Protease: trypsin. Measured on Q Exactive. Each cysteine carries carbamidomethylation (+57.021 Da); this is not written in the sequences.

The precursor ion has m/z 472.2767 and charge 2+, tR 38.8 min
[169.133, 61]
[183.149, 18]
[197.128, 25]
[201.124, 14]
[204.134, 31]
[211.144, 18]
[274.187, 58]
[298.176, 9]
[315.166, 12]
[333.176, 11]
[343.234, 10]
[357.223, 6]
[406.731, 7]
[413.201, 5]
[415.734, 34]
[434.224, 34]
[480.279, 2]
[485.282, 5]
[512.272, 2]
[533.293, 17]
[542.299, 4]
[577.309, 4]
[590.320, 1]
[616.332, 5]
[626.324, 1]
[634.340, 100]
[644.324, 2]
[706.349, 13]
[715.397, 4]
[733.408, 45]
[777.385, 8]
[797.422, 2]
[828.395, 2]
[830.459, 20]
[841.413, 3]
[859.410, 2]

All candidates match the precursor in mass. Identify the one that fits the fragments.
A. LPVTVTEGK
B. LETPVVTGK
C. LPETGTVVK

LPVTVTEGK (A). Matched b and y ion counts: 9 for A, 3 for B and 4 for C.

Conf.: 99%
Ion assignments:
mz,ion
204.134,y2
333.176,y3
434.224,y4
533.293,y5
634.340,y6
733.408,y7
830.459,y8
415.734,y8++
211.144,b2
315.166,y3-H2O
616.332,y6-H2O
715.397,y7-H2O
406.731,y8-H2O++
183.149,a2
169.133,int. PV-CO
197.128,int. PV
201.124,int. VT
298.176,int. PVT